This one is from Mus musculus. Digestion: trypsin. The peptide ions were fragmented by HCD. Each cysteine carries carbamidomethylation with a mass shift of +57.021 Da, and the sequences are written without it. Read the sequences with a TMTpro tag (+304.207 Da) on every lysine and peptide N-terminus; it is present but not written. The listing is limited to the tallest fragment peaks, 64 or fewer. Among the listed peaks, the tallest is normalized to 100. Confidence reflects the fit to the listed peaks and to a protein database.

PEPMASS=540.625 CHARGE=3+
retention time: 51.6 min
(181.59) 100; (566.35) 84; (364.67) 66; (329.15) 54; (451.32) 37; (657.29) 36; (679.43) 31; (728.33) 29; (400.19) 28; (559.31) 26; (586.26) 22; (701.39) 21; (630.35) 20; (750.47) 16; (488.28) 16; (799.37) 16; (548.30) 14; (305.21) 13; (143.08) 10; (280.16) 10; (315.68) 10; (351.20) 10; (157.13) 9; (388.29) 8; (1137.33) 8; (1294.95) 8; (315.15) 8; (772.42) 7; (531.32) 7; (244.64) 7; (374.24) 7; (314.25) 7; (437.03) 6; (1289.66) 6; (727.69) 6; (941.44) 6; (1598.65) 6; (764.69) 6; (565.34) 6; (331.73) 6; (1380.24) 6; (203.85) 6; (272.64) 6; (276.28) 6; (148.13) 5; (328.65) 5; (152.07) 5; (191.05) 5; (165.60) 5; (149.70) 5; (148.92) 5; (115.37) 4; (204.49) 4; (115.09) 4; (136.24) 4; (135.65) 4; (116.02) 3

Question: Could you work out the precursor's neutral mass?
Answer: 1618.853 Da, the result of (m/z minus 1.00728) times 3.

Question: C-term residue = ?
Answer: Lysine (K)

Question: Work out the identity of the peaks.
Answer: {"y1 +K": 451.32, "y2 +D": 566.35, "y3 +L": 679.43, "y4 +A": 750.47, "b2 +S[+79.9663]N": 586.26, "b3 +A": 657.29, "b4 +A": 728.33, "b5 +A": 799.37, "b7 +AA": 941.44, "b2-98": 488.28, "b3-98": 559.31, "b4-98": 630.35, "b5-98": 701.39, "b6-98": 772.42, "AA-28 internal": 115.09, "AA internal": 143.08, "tag ion": 305.21}

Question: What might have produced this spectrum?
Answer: S[+79.9663]NAAAAALDK
Reliability: very high

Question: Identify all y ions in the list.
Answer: y1, y2, y3 and y4.

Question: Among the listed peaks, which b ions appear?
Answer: b2, b3, b4, b5 and b7.

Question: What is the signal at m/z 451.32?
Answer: At m/z 451.32 the ion is y1, which denotes the last residue (K), charge 1+.